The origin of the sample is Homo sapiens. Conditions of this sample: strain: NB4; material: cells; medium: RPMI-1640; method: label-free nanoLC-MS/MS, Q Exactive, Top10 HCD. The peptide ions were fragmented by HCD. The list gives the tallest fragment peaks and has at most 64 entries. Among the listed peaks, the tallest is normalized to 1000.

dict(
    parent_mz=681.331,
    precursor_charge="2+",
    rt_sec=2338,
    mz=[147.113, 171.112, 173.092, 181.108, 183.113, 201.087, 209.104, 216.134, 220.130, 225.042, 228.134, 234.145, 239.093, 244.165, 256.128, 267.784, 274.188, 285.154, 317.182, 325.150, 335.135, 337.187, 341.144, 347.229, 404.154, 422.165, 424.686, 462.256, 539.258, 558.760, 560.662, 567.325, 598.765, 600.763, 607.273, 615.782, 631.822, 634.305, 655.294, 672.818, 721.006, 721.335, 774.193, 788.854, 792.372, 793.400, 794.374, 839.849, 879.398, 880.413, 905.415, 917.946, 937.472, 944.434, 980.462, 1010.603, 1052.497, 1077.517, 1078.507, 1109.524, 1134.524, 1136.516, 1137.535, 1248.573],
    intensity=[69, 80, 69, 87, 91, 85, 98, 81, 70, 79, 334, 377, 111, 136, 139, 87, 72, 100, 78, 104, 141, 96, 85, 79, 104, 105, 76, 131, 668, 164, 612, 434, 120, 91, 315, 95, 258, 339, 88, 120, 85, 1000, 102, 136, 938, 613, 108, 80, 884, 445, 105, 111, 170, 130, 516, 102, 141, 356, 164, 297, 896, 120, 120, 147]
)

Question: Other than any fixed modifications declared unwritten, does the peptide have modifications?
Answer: No, there is none to report.

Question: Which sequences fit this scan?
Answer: INGPTSASGDDISK
Match probability: 99%
Alternative assignments: nothing close

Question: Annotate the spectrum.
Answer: 147.113 [y(1)], 234.145 [y(2)], 347.229 [y(3)], 462.256 [y(4)], 634.305 [y(6)], 721.335 [y(7)], 792.372 [y(8)], 879.398 [y(9)], 980.462 [y(10)], 1077.517 [y(11)], 539.258 [y(11)^2+], 1134.524 [y(12)], 1248.573 [y(13)], 228.134 [b(2)], 285.154 [b(3)], 216.134 [y(2)-H2O], 558.760 [y(12)-H2O^2+], 615.782 [y(13)-H2O^2+], 672.818 [p-NH3^2+], 256.128 [int. GPT]

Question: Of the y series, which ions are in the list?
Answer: y1, y2, y3, y4, y6, y7, y8, y9, y10, y11, y12 and y13.

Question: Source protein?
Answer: RNA-binding protein FXR1 (FXR1, P51114), residues 580 to 593.